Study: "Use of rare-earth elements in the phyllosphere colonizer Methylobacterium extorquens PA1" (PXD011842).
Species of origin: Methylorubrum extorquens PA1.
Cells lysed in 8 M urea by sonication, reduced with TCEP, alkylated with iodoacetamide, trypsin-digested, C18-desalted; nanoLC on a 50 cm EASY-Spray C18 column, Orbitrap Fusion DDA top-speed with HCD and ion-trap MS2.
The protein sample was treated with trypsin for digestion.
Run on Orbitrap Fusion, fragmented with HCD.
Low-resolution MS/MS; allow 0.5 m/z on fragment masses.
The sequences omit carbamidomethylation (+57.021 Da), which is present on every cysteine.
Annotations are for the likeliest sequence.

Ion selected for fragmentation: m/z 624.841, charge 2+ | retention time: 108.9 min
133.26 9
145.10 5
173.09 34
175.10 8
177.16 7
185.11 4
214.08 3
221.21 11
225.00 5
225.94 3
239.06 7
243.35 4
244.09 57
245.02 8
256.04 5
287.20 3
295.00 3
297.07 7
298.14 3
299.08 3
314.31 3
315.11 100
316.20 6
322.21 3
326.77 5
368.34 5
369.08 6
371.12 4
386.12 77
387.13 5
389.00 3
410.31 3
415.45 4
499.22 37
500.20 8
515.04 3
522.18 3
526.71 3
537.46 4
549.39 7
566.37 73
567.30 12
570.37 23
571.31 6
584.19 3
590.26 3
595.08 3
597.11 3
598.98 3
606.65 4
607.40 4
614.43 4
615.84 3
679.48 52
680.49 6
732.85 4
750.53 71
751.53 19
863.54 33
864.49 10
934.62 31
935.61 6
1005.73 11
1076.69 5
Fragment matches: a1 at 145.10, b1 at 173.09, y1 at 175.10, b2 at 244.09, a3 at 287.20, b3-H2O at 297.07, b3 at 315.11, y2 at 322.21, b4 at 386.12, b4 iso1 at 387.13, b5 at 499.22, b5 iso1 at 500.20, y4-NH3 at 549.39, y4 at 566.37, y4 iso1 at 567.30, b6 at 570.37, b6 iso1 at 571.31, prec-H2O++ at 615.84, y5 at 679.48, y5 iso1 at 680.49, y6 at 750.53, y6 iso1 at 751.53, y7 at 863.54, y7 iso1 at 864.49, y8 at 934.62, y8 iso1 at 935.61, y9 at 1005.73, y10 at 1076.69
Likeliest peptide: (+43.01)-EAAALALPFFR
Match probability: 90%
Modified residues: carbamylation on the N-terminus | Molecular formula: C59H89N15O15 | Explained intensity: 82% | Bonds covered: 9 of 10 | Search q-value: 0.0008 | Measured neutral mass: 1247.667 Da